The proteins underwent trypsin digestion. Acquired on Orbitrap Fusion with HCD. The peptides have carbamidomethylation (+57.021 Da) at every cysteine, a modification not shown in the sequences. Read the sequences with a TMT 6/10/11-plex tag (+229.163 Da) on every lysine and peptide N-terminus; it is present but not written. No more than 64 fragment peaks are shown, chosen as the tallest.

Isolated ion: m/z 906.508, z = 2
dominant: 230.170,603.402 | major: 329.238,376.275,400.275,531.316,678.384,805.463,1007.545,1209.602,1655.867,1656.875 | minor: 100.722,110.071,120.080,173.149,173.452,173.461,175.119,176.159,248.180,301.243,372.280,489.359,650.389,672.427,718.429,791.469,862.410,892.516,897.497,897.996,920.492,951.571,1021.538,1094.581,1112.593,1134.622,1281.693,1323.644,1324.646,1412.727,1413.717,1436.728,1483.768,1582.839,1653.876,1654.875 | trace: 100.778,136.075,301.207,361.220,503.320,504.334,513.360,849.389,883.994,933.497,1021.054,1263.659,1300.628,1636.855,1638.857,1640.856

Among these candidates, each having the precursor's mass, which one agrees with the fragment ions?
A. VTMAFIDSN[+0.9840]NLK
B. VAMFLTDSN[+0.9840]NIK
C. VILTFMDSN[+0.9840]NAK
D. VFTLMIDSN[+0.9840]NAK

B; VAMFLTDSN[+0.9840]NIK.

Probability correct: 0.99
Peak assignments:
376.28,y1+
489.36,y2+
603.40,y3+
718.43,y4+
805.46,y5+
920.49,y6+
1021.54,y7+
1134.62,y8+
1281.69,y9+
1412.73,y10+
1483.77,y11+
329.24,b1+
400.28,b2+
531.32,b3+
678.38,b4+
791.47,b5+
892.52,b6+
1007.55,b7+
1094.58,b8+
1209.60,b9+
1323.64,b10+
1436.73,b11+
301.24,a1+
372.28,a2+
503.32,a3+
650.39,a4+
897.50,p-H2O++
898.00,p-NH3++
120.08,imm F
230.17,tag ion
1324.65,b10+ 13C